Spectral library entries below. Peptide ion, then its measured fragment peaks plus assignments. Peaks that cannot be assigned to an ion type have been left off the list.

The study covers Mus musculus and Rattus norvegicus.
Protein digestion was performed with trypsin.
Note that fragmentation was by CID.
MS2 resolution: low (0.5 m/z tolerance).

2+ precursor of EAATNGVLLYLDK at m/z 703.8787
262.1	7	y(2)
355.1	8	b(4)-18
375.2	18	y(3)
469.3	6	b(5)-18
526.2	21	b(6)-18
538.3	73	y(4)
594.9	11	y(11)-18(2+)
603.9	5	y(11)(2+)
625.3	19	b(7)-18
643.2	6	b(7)
651.4	44	y(5)
738.4	17	b(8)-18
764.5	100	y(6)
851.5	18	b(9)-18
863.6	15	y(7)
869.6	8	b(9)
920.6	67	y(8)
1014.6	8	b(10)-18
1032.6	5	b(10)
1034.6	25	y(9)
1135.7	18	y(10)
1206.7	13	y(11)
Confidence: firm